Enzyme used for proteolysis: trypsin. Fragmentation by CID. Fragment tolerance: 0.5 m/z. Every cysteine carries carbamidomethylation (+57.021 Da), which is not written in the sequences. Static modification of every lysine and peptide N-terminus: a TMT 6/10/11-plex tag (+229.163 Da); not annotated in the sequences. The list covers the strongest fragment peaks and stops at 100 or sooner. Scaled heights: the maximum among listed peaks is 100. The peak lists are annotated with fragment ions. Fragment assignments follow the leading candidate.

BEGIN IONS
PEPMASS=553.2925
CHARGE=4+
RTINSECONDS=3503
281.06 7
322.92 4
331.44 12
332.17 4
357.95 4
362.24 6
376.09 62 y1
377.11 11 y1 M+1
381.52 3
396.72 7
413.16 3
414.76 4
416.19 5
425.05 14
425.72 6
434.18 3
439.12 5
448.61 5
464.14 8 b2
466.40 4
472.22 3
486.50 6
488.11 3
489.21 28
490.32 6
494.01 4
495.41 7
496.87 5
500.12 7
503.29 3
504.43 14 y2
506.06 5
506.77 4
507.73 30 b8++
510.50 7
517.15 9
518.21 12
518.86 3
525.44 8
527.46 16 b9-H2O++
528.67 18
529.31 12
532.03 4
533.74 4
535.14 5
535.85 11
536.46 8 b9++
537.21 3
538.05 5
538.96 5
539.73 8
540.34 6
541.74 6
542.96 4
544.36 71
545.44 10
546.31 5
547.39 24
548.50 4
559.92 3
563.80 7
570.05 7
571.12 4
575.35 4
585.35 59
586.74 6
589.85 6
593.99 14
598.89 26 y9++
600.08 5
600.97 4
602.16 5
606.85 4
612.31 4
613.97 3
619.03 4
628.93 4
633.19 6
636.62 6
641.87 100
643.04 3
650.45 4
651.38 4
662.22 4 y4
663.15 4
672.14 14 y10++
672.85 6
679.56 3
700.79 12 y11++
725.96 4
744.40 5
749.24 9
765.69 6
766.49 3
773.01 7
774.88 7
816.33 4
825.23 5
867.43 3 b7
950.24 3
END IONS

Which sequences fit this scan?
YASATSGFGTNYVTGQK (0.99)

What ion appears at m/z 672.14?
At m/z 672.14: y10++, corresponding to the last 10 residues (FGTNYVTGQK), charge 2+.

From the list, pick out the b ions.
b2, b7, b8 and b9.

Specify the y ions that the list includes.
y1, y2, y4, y9, y10 and y11.

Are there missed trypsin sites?
No, none.